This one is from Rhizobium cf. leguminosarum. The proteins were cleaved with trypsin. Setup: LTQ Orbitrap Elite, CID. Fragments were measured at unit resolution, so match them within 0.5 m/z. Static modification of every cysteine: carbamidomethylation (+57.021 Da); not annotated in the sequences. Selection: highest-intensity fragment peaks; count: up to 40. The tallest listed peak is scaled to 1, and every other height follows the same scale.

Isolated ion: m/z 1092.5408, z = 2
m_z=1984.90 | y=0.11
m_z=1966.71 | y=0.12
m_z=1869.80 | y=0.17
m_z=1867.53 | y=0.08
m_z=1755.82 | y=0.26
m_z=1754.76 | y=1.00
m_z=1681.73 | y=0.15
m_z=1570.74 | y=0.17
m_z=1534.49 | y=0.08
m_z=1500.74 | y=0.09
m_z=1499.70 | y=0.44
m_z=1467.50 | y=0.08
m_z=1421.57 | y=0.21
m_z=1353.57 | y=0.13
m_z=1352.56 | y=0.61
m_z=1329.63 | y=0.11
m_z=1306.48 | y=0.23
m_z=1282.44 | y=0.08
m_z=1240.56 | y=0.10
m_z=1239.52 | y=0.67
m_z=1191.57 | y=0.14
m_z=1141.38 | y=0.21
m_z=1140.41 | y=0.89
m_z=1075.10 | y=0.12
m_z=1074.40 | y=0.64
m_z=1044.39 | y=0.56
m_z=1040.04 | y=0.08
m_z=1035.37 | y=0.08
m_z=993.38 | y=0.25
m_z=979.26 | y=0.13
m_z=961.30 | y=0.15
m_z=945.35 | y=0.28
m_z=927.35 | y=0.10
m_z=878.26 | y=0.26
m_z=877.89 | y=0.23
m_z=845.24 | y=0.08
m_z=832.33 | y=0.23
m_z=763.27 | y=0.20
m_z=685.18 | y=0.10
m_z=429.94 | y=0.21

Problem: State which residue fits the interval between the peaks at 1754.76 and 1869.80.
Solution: The gap is 115.04, which matches aspartate (D), residue mass 115.03.

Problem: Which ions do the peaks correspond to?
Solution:
y7 763.27
y8 +D 878.26
y9 +D 993.38
y10 +F 1140.41
y11 +V 1239.52
y12 +L 1352.56
y13 +F 1499.70
y14 +A 1570.74
y16 +PS 1754.76
y16²⁺ 877.89
y17 +D 1869.80
y18 +D 1984.90
b4 429.94
b7 +PSA 685.18
b8 +F 832.33
b9 +L 945.35
b10 +V 1044.39
b11 +F 1191.57
b12 +D 1306.48
b13 +D 1421.57
b14 +I 1534.49
b15 +F 1681.73
b18 +GEV 1966.71
b9-H2O 927.35
y10 isotope 1141.38
y11 isotope 1240.56
y12 isotope 1353.57
y13 isotope 1500.74
y16 isotope 1755.82

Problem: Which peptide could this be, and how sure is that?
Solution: AKDDPSAFLVFDDIFGEVAK [0.99]

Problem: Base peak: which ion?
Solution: m/z 1754.76 = y16; the last 16 residues (PSAFLVFDDIFGEVAK), charge 1+.

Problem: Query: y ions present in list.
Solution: y7, y8, y9, y10, y11, y12, y13, y14, y16, y17 and y18.

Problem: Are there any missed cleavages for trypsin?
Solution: 1 skipped, after K2.

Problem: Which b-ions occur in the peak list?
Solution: b4, b7, b8, b9, b10, b11, b12, b13, b14, b15 and b18.